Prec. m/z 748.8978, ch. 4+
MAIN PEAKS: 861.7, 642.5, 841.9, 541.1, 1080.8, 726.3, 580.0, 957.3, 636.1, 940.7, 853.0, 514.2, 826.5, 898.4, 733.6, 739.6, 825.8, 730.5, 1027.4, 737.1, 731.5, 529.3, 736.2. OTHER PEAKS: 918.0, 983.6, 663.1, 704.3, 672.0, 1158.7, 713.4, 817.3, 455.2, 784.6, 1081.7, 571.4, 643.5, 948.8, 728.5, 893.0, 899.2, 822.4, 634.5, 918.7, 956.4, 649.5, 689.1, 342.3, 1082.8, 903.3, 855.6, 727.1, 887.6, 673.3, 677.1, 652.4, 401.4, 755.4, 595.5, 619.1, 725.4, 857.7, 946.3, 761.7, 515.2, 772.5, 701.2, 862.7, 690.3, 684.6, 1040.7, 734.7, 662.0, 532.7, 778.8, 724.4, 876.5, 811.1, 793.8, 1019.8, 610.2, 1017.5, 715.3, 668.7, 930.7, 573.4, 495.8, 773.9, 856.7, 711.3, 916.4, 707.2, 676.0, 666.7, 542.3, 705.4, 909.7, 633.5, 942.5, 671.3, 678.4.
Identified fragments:
| m/z | ion |
|---|---|
| 401.4 | y3 |
| 529.3 | y4 |
| 642.5 | y5 |
| 855.6 | y7 |
| 1080.8 | y9 |
| 541.1 | y9^2 |
| 861.7 | y15^2 |
| 918.0 | y16^2 |
| 342.3 | b3 |
| 455.2 | b4 |
| 542.3 | b5 |
| 956.4 | b9 |
| 1027.4 | b10 |
| 1158.7 | b11 |
| 672.0 | b13^2 |
| 893.0 | b17^2 |
| 957.3 | b18^2 |
| 983.6 | y8 or y17^2 |
| 643.5 | y5 13C |
| 856.7 | y7 13C |
| 1081.7 | y9 13C |
Match: NNILSQASQAMLAQAN(deam)QQPQNVLQLLR
Probability correct: 50%
Alternatives: NNILSQASQAMLAQ(deam)ANQQPQNVLQLLR - 25%; NNILSQASQAMLAQANQ(deam)QPQNVLQLLR - 15%
The fragments leave the site open.
Protein match: Flagellin (hag, P02968); Residues: 278-304; Taxon: Bacillus subtilis; Observed mass: 2991.562 Da

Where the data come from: The sample comes from Bacillus subtilis subsp. subtilis str. 168. Experimental condition: strain: 168 trp+; material: cells (intracellular proteins); extract: Lys-C digest; method: LTQ Orbitrap Elite, CID. Fragmentation: CID. Fragments were measured at unit resolution, so match them within 0.5 m/z.